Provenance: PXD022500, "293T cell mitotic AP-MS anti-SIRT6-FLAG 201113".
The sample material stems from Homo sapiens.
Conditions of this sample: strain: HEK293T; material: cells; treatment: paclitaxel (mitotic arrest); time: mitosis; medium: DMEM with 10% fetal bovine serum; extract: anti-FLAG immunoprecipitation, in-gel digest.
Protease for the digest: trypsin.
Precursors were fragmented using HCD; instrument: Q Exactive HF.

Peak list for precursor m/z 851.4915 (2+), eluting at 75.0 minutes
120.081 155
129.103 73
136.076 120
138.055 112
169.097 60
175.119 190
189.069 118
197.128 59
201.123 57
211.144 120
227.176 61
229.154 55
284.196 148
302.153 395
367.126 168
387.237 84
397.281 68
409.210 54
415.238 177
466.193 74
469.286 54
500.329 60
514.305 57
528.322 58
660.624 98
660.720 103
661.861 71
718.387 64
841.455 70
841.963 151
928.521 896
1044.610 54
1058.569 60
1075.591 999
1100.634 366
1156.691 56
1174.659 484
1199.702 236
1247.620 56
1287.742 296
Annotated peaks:
- 175.119: y1 +R
- 718.387: y6
- 928.521: y8 +PL
- 1075.591: y9 +F
- 1174.659: y10 +V
- 1287.742: y11 +L
- 189.069: b2 +MG
- 302.153: b3 +L
- 415.238: b4 +L
- 528.322: b5 +L
- 1058.569: y9-NH3
- 500.329: a5
- 211.144: PL internal
- 227.176: LL internal
- 284.196: GLL internal
- 397.281: GLLL internal
- 120.081: F immonium
Hits:
- MGLLLVFPLIQSQSR: 99%
Modified residues: none
Molecular formula: C78H132N20O20S
Theoretical neutral mass: 1700.9647 Da
Cleavages seen: 8 of 14
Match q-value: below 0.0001
Stretches of unproven order: M1-G2, P8-L9, I10-S14